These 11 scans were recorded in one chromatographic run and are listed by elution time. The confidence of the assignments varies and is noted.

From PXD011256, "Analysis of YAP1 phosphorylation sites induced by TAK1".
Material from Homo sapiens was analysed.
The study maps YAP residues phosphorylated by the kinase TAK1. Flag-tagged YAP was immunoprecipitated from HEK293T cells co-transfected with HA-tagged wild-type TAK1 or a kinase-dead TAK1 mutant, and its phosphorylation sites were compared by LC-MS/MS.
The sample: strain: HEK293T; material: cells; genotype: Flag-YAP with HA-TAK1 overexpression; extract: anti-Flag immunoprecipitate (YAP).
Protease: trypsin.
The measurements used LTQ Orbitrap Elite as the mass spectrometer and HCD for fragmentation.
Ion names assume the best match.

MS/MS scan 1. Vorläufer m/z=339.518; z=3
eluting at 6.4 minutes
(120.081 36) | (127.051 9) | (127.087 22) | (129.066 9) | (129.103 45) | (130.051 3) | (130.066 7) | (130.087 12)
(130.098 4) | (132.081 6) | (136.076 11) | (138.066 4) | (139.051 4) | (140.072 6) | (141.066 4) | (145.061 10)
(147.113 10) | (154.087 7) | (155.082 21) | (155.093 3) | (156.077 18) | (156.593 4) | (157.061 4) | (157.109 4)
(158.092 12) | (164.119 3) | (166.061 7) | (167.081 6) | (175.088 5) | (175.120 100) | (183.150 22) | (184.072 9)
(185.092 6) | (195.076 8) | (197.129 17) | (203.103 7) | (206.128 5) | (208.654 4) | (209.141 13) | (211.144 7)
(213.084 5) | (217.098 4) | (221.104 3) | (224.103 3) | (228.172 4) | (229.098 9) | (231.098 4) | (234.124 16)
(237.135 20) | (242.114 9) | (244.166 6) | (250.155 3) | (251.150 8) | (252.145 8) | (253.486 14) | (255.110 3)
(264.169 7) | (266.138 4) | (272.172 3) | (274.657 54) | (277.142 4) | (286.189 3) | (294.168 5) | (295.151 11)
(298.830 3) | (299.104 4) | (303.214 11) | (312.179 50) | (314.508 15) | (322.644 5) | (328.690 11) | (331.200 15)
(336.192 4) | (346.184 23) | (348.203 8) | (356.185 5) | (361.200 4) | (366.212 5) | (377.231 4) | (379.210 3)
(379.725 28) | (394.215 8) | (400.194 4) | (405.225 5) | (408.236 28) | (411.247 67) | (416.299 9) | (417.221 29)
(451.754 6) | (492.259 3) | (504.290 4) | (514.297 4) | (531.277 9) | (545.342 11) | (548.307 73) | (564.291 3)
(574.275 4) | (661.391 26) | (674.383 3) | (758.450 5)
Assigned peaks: y1-H2O at 157.109; y1-NH3 at 158.092; y1 at 175.120; y3^2 at 208.654; a2 at 231.098; y4-H2O^2 at 264.169; y6^2 at 379.725; y3 at 416.299; y4 at 545.342; y6 at 758.450
Top hit: EEVNEKLR
Assignment confidence: low, 40%
Runners-up: something else - low, 60%

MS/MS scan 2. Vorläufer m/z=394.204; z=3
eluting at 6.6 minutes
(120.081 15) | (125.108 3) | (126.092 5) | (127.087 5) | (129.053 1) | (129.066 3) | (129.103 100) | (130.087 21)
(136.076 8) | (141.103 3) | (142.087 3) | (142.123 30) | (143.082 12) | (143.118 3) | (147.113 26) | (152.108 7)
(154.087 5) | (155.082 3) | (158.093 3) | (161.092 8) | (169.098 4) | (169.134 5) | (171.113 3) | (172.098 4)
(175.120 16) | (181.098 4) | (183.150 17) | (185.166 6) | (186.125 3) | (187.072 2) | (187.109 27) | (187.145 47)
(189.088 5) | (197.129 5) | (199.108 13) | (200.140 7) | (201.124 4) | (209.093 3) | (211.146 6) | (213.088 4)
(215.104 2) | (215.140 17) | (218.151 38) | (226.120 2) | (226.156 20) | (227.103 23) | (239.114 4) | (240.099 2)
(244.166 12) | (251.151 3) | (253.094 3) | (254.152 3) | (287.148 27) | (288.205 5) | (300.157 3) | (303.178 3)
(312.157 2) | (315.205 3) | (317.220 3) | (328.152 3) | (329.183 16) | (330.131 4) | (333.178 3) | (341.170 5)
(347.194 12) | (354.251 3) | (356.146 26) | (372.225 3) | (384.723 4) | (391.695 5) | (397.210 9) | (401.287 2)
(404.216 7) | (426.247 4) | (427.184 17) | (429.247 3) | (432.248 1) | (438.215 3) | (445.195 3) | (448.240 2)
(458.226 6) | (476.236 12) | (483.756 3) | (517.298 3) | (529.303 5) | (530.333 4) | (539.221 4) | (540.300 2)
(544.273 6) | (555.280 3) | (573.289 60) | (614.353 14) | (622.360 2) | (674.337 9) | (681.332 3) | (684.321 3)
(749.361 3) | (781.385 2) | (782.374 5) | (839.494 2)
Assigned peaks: y1-H2O at 129.103; y1-NH3 at 130.087; y1 at 147.113; a2 at 161.092; b2 at 189.088; y2-H2O at 226.156; y2 at 244.166; y6^2 at 341.170; y3 at 372.225; y7^2 at 391.695; y4 at 429.247; y8^2 at 448.240; y5 at 544.273; y6 at 681.332; y7 at 782.374
Top hit: STPLTHDGQPK
Assignment confidence: fairly high, 90%

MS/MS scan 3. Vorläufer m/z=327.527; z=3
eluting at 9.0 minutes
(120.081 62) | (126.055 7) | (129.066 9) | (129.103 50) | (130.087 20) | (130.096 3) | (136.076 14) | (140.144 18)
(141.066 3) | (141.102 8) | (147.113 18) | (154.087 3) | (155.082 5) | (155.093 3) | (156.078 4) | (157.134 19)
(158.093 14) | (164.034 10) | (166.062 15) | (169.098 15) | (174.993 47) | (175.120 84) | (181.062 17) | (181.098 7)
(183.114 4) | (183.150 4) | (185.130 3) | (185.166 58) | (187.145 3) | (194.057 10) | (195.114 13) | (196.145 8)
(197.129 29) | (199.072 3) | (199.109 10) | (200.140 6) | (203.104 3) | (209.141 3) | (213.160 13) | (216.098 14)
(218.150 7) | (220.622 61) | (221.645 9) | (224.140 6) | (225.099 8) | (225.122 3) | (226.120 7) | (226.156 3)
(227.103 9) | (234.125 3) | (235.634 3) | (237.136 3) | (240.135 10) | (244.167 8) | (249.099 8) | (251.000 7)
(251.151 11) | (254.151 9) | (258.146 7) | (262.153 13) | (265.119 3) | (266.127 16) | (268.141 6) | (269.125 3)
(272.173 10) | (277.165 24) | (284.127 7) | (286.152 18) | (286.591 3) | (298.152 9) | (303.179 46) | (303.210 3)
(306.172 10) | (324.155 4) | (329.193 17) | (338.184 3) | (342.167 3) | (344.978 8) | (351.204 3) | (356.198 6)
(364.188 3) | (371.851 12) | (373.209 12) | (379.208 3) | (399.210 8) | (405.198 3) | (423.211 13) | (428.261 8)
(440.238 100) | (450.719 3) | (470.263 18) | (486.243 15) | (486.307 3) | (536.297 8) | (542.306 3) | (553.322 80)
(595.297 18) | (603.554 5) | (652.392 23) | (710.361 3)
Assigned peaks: y1-NH3 at 158.093; y1 at 175.120; b2-NH3 at 199.072; b2 at 216.098; y3^2 at 220.622; y4^2 at 277.165; y2-NH3 at 286.152; y2 at 303.179; internal IHQ at 379.208; y3-NH3 at 423.211; y3 at 440.238; y4-NH3 at 536.297; y4 at 553.322; y5 at 652.392
Top hit: SQLVIHQR
Assignment confidence: high, 99%

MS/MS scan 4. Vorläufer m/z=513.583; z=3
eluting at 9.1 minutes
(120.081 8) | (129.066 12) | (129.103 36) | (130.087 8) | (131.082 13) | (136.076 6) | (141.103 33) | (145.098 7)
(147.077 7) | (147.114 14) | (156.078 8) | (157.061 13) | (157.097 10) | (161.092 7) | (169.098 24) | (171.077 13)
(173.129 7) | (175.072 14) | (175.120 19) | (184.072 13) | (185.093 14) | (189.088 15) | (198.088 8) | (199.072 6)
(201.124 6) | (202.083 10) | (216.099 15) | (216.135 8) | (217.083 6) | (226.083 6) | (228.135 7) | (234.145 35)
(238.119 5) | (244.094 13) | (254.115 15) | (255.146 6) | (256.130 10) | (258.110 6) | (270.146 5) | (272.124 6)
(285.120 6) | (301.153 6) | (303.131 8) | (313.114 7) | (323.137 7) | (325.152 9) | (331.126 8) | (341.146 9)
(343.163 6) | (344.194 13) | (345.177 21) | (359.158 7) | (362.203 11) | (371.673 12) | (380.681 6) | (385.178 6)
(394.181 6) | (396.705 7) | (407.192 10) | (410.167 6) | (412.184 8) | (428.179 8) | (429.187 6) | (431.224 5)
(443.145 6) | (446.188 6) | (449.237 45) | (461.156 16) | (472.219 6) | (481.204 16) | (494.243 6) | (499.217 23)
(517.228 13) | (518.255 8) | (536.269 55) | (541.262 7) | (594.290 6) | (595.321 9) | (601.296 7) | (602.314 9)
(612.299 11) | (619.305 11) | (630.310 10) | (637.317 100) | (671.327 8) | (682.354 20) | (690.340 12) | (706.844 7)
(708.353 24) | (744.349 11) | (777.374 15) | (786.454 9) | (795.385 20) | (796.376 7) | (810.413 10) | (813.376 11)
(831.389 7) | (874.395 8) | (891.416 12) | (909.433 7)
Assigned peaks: y1-H2O at 129.103; y1-NH3 at 130.087; a2 at 141.103; internal SS-CO at 147.077; y1 at 147.114; internal SS-H2O at 157.061; internal PS-CO at 157.097; internal TS-CO at 161.092; b2 at 169.098; internal TS-H2O at 171.077; internal SL-CO at 173.129; internal SS at 175.072; internal NS-H2O at 184.072; internal PS at 185.093; internal TS at 189.088; internal SQ-H2O at 198.088; internal SL at 201.124; internal NS at 202.083; internal SQ at 216.099; y2-H2O at 216.135; a3 at 228.135; y2 at 234.145; b3-H2O at 238.119; internal PSS-H2O at 254.115; b3 at 256.130; internal PSS at 272.124; internal SSQ-H2O at 285.120; internal SSQ at 303.131; b4-H2O at 325.152; b4 at 343.163; y3-H2O at 344.194; y3-NH3 at 345.177; internal PSSS at 359.158; y3 at 362.203; b5-H2O at 412.184; y4-H2O at 431.224; internal PSSSS at 446.188; y4 at 449.237; b6-H2O at 499.217; b6 at 517.228; y5-H2O at 518.255; y5 at 536.269; a7 at 602.314; b7-H2O at 612.299; y6-H2O at 619.305; b7 at 630.310; y6 at 637.317; y7-H2O at 690.340; y7 at 708.353; b8 at 744.349; y8-H2O at 777.374; y8 at 795.385; b9-H2O at 813.376; b9 at 831.389; y9-H2O at 891.416; y9 at 909.433
Top hit: APSSSSLNSATSSQSK
Assignment confidence: high, 99%

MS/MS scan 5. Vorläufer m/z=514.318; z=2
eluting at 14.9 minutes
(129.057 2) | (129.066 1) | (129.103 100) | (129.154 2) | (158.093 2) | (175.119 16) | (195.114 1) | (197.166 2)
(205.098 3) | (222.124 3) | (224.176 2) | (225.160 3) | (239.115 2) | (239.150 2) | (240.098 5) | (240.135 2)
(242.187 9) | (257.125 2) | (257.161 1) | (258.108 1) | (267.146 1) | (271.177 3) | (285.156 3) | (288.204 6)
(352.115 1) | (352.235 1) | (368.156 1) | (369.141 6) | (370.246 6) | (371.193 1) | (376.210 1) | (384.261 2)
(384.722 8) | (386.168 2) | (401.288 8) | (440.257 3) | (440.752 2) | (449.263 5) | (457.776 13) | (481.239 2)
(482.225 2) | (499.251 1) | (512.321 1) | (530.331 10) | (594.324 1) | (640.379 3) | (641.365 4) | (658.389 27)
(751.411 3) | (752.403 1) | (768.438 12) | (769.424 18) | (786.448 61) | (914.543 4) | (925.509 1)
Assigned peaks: y1-NH3 at 158.093; y1 at 175.119; b2-H2O at 224.176; b2-NH3 at 225.160; internal QE-H2O at 240.098; b2 at 242.187; internal QQ at 257.125; internal KQ at 257.161; internal QE at 258.108; y2-NH3 at 271.177; y2 at 288.204; b3-H2O at 352.235; internal QQE-H2O at 368.156; b3 at 370.246; internal QEL at 371.193; y3-NH3 at 384.261; y6-H2O^2 at 384.722; internal QQE at 386.168; y3 at 401.288; y7-NH3^2 at 449.263; y7^2 at 457.776; internal QQEL at 499.251; y4-H2O at 512.321; y4 at 530.331; y5-H2O at 640.379; y5-NH3 at 641.365; y5 at 658.389; y6-H2O at 768.438; y6-NH3 at 769.424; y6 at 786.448; y7 at 914.543
Top hit: LKQQELLR
Assignment confidence: high, 99%

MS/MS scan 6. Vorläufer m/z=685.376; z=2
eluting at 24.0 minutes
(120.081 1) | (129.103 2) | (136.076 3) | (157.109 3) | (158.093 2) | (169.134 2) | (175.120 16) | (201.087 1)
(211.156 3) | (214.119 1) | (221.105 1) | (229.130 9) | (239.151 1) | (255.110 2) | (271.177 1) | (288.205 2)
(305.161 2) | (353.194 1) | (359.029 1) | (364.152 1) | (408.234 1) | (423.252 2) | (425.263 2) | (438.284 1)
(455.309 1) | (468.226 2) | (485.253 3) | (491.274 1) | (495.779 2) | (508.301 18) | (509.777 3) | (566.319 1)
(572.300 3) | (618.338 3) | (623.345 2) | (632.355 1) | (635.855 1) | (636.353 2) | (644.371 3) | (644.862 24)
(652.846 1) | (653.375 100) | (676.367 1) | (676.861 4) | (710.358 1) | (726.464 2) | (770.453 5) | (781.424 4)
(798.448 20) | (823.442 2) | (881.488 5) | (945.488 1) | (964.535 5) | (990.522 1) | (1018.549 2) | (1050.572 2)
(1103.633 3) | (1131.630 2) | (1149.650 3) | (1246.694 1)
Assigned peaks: y1-H2O at 157.109; y1-NH3 at 158.093; y1 at 175.120; b2-NH3 at 239.151; y2-NH3 at 271.177; y2 at 288.205; b3-NH3 at 353.194; y3-NH3 at 408.234; y3 at 425.263; y4-CH4SO at 508.301; y4 at 572.300; precursor-CH4SO^2 at 653.375; precursor-H2O^2 at 676.367; precursor-NH3^2 at 676.861; y6-CH4SO at 710.358; a7 at 770.453; b7-NH3 at 781.424; b7 at 798.448; y7-CH4SO at 823.442; b8-CH4SO at 881.488; b8 at 945.488; b9-CH4SO at 1018.549; y9-CH4SO at 1050.572; b10-CH4SO at 1131.630
Top hit: RVNILSDM[Oxidation]HLR
Assignment confidence: fairly high, 90%

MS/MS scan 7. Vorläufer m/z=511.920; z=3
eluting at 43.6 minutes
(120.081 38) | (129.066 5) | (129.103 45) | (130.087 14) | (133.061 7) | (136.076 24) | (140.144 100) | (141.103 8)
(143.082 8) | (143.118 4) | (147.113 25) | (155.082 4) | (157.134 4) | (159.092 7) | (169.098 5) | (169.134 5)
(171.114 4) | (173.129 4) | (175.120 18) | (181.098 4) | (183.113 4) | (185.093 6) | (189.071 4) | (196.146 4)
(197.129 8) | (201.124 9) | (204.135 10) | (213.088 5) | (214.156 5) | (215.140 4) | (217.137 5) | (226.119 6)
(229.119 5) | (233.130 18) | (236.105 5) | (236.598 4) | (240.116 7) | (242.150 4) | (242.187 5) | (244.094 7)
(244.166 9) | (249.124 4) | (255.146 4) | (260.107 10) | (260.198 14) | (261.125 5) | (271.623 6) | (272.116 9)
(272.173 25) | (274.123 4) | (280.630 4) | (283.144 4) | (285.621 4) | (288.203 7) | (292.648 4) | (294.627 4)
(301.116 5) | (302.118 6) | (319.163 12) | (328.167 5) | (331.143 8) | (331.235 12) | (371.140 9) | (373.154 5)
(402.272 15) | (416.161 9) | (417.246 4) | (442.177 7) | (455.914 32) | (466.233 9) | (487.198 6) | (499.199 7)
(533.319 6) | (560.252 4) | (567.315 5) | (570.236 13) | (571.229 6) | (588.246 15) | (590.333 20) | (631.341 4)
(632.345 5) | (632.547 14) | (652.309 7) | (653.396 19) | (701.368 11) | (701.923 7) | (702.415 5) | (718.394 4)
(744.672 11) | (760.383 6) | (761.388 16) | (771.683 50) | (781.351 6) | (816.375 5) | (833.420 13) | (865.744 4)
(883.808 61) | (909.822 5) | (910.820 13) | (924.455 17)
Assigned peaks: y1-H2O at 129.103; y1-NH3 at 130.087; a2 at 141.103; y1 at 147.113; b2 at 169.098; b3 at 226.119; y2-H2O at 242.187; y2 at 260.198; y3 at 331.235; b4 at 373.154; y4 at 402.272; b5 at 487.198; a6 at 560.252; b6-H2O at 570.236; b6 at 588.246; y6 at 590.333; y7-NH3 at 701.368; y7 at 718.394; y8 at 833.420
Top hit: APGM[Oxidation]NTIDQGMAALK
Assignment confidence: high, 99%

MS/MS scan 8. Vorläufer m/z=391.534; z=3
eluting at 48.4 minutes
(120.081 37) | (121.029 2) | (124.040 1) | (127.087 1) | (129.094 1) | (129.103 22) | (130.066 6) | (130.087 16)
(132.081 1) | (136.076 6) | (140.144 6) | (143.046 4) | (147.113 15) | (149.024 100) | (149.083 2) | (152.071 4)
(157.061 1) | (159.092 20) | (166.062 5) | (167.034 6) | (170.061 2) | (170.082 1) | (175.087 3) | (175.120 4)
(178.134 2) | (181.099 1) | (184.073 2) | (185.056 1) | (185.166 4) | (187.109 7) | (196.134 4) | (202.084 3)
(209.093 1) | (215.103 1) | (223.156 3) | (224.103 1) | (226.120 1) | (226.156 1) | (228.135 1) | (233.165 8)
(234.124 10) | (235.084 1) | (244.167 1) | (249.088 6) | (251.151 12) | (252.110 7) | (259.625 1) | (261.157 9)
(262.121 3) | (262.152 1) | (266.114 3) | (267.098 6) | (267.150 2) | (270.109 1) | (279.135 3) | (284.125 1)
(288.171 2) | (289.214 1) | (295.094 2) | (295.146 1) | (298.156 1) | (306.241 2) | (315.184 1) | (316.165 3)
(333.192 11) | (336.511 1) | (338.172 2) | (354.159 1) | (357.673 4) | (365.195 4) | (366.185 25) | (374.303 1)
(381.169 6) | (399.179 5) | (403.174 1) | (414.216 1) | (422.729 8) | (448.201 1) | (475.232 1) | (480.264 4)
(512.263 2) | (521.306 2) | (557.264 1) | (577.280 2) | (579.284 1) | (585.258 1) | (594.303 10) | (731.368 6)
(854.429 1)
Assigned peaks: Imm-F at 120.081; y1-H2O at 129.103; y1-NH3 at 130.087; y1 at 147.113; Imm-W at 159.092; a2 at 202.084; y2-H2O at 315.184; y2-NH3 at 316.165; y2 at 333.192; y5-NH3^2 at 357.673; internal LHN at 365.195; y5^2 at 366.185; internal HNF at 399.179; y6-NH3^2 at 414.216; y6^2 at 422.729; internal NFW at 448.201; y3 at 480.264; internal LHNF at 512.263; y4-NH3 at 577.280; b5 at 579.284; internal HNFW at 585.258; y4 at 594.303; y5 at 731.368
Top hit: NDVLHNFWK
Assignment confidence: high, 99%

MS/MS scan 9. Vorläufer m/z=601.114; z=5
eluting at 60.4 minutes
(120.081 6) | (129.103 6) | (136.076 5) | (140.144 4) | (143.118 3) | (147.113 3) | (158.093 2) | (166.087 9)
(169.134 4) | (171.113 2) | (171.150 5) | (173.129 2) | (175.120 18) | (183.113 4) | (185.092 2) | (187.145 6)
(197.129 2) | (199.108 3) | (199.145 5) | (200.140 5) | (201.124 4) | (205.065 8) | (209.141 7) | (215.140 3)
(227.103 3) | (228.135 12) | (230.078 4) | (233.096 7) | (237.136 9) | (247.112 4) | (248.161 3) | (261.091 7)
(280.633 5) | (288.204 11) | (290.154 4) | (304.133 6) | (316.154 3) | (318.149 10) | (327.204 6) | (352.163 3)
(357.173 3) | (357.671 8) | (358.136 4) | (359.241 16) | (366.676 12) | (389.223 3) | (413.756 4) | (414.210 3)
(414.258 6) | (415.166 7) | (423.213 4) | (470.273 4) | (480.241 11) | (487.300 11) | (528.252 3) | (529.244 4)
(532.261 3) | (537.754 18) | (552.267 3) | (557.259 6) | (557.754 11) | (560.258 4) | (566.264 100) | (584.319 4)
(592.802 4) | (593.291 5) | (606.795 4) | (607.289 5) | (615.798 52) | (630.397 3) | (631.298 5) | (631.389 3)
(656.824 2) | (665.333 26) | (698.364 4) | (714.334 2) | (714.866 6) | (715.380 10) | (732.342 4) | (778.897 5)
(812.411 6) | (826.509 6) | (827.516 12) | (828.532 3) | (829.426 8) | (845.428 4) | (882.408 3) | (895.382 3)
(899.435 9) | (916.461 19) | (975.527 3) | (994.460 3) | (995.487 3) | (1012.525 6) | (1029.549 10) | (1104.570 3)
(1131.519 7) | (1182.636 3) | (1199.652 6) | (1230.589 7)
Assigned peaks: internal GL-CO at 143.118; y1-NH3 at 158.093; internal GL at 171.113; internal VV-CO at 171.150; internal LS-CO at 173.129; y1 at 175.120; internal LS-H2O at 183.113; internal TL-CO at 187.145; internal TL-H2O at 197.129; internal VV at 199.145; internal LN-CO at 200.140; internal LS at 201.124; internal M[Oxidation]G at 205.065; a2 at 209.141; internal TL at 215.140; internal LN at 228.135; internal ND at 230.078; b2 at 237.136; internal VM[Oxidation] at 247.112; b5^2 at 280.633; y2 at 288.204; internal VM[Oxidation]G at 304.133; b6^2 at 316.154; internal M[Oxidation]GL at 318.149; internal VVQ at 327.204; b3 at 352.163; b7-H2O^2 at 357.671; y3 at 359.241; b7^2 at 366.676; b8-H2O^2 at 414.210; y4-NH3 at 470.273; b9^2 at 480.241; y4 at 487.300; b10-NH3^2 at 529.244; a5 at 532.261; b10^2 at 537.754; b11-H2O^2 at 557.259; b11-NH3^2 at 557.754; b5 at 560.258; b11^2 at 566.264; y5-NH3 at 584.319; b12-H2O^2 at 606.795; b12-NH3^2 at 607.289; b12^2 at 615.798; b6 at 631.298; b13-NH3^2 at 656.824; b13^2 at 665.333; y6-NH3 at 698.364; b7-H2O at 714.334; b14^2 at 714.866; y6 at 715.380; b7 at 732.342; b15^2 at 778.897; y7 at 829.426; b8 at 845.428; y8-NH3 at 899.435; y8 at 916.461; y9-NH3 at 1012.525; y9 at 1029.549; b11 at 1131.519; y11-NH3 at 1182.636; y11 at 1199.652; b12 at 1230.589
Top hit: HVDAHATLNDGVVVQVM[Oxidation]GLLSNNNQALR
Assignment confidence: high, 99%

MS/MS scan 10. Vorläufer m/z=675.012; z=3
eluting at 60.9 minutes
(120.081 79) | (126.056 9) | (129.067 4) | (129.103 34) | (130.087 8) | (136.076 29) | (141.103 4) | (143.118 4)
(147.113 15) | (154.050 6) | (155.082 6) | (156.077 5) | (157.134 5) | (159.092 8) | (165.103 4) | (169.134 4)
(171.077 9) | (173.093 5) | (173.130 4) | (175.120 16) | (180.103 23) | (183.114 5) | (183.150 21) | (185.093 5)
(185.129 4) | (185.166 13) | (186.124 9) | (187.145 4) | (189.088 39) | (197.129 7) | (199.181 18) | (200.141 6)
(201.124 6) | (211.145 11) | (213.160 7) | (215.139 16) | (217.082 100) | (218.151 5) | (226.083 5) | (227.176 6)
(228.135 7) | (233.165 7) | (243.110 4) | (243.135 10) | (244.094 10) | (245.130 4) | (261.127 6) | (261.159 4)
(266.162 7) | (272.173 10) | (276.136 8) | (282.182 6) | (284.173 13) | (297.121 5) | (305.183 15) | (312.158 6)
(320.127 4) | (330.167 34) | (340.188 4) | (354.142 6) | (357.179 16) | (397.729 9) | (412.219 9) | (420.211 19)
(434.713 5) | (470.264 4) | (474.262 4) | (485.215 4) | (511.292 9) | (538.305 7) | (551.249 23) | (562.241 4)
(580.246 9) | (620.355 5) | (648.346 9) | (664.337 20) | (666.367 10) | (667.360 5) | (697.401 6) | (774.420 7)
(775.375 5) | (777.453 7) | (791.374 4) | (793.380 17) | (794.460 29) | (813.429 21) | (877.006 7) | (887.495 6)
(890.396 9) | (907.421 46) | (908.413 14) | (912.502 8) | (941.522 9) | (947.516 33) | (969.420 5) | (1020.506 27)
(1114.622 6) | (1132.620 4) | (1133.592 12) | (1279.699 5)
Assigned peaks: Imm-F at 120.081; y1-H2O at 129.103; y1-NH3 at 130.087; y1 at 147.113; b2-CH4SO at 197.129; b2 at 261.127; y2-H2O at 266.162; y2 at 284.173; y7^2 at 397.729; b5-H2O at 562.241; b5 at 580.246; y6 at 697.401; b7-CH4SO at 791.374; y7 at 794.460; y8 at 941.522; b8 at 969.420
Top hit: LM[Oxidation]ATM[Oxidation]FQNLFPSINVHK
Assignment confidence: high, 99%

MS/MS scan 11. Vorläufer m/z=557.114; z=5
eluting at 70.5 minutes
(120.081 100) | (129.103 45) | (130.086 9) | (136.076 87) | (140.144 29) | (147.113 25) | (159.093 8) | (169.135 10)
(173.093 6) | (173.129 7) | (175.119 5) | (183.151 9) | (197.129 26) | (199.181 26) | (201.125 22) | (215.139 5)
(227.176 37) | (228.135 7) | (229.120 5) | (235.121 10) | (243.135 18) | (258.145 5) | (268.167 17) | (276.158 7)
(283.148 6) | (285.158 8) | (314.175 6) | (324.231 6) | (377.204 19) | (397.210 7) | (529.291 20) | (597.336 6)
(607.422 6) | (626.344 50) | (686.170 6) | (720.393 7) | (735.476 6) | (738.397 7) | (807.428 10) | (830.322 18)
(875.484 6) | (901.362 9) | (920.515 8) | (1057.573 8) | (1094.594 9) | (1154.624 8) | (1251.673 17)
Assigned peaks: Imm-F at 120.081; y1-H2O at 129.103; y1-NH3 at 130.086; Imm-Y at 136.076; y1 at 147.113; internal PV-CO at 169.135; internal LS-CO at 173.129; internal PV at 197.129; a2 at 199.181; internal LS at 201.125; b2 at 227.176; internal VQ at 228.135; internal PH at 235.121; y2-H2O at 258.145; internal PVA at 268.167; y2 at 276.158; internal GVQ at 285.158; internal LLP at 324.231; y3 at 377.204; internal PVAE at 397.210; y9^2 at 529.291; b6 at 607.422; y11^2 at 626.344; y6 at 720.393; y13-NH3^2 at 738.397; y7 at 807.428; y8 at 920.515; y9 at 1057.573; y10 at 1154.624; y11 at 1251.673
Top hit: LLLPVAEYFSGVQLPPHLSPFVTEK
Assignment confidence: fairly high, 90%